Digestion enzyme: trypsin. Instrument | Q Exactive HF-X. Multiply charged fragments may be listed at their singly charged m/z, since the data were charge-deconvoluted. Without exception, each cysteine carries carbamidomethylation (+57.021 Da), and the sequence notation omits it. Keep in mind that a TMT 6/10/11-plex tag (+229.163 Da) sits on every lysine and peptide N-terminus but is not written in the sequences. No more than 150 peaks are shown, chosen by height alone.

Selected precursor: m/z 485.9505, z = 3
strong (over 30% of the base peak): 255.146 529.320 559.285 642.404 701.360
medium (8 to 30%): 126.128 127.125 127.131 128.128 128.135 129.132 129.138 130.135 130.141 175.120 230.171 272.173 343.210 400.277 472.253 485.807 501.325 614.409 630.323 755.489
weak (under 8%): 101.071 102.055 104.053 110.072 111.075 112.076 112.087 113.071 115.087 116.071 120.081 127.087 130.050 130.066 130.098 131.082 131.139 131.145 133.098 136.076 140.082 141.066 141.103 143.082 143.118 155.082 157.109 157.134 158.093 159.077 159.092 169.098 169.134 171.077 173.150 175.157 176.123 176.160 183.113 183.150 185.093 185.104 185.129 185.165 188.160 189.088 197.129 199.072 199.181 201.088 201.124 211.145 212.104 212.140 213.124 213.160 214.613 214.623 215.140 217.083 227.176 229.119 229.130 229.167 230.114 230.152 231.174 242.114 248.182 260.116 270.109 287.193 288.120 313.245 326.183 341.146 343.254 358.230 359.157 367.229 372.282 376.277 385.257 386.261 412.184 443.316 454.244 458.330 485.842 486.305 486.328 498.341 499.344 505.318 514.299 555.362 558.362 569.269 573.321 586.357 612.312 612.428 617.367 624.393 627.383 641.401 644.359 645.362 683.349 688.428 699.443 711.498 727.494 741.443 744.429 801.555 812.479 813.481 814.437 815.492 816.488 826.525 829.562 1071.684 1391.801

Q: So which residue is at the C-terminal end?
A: Arginine (R).

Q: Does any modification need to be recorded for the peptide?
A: Modifications to report: none.

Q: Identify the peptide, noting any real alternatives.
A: GLELLAASEAPR
Probability correct: 0.99

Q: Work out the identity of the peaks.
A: 102.055 = Imm-E, 112.087 = Imm-R-NH3, 115.087 = internal AA-CO, 126.128 = reporter, 127.125 = reporter, 127.131 = reporter, 128.128 = reporter, 128.135 = reporter, 129.132 = reporter, 129.138 = reporter, 130.135 = reporter, 130.141 = reporter, 131.082 = internal AS-CO, 131.139 = reporter, 131.145 = reporter, 141.066 = internal AS-H2O, 141.103 = internal AP-CO, 143.082 = internal AA, 157.109 = y1-H2O, 157.134 = internal LA-CO, 158.093 = y1-NH3, 159.077 = internal AS, 169.098 = internal AP, 175.120 = y1, 176.123 = y1 M+1, 185.129 = internal LA, 189.088 = internal SE-CO, 199.072 = internal SE-H2O, 199.181 = internal LL-CO, 201.088 = internal EA, 212.104 = internal AAS-H2O, 217.083 = internal SE, 227.176 = internal LL, 230.114 = internal AAS, 230.171 = cleaved tag, 231.174 = cleaved tag M+1, 255.146 = y2-NH3, 270.109 = internal ASE-H2O, 272.173 = y2, 287.193 = b1, 288.120 = internal ASE, 326.183 = y3-NH3, 343.210 = y3, 359.157 = internal AASE, 372.282 = a2, 400.277 = b2, 454.244 = y4-H2O, 472.253 = y4, 501.325 = a3, 529.320 = b3, 559.285 = y5, 612.312 = y6-H2O, 614.409 = a4, 624.393 = b4-H2O, 630.323 = y6, 642.404 = b4, 683.349 = y7-H2O, 701.360 = y7, 727.494 = a5, 755.489 = b5, 814.437 = y8, 826.525 = b6

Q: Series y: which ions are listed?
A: y1, y2, y3, y4, y5, y6, y7 and y8.

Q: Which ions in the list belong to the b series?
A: b1, b2, b3, b4, b5 and b6.

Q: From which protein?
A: Active regulator of SIRT1 (RPS19BP1, Q86WX3), residues 9 to 20.

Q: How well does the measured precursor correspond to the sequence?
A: Error +0.1 ppm vs. calculated m/z 485.9505.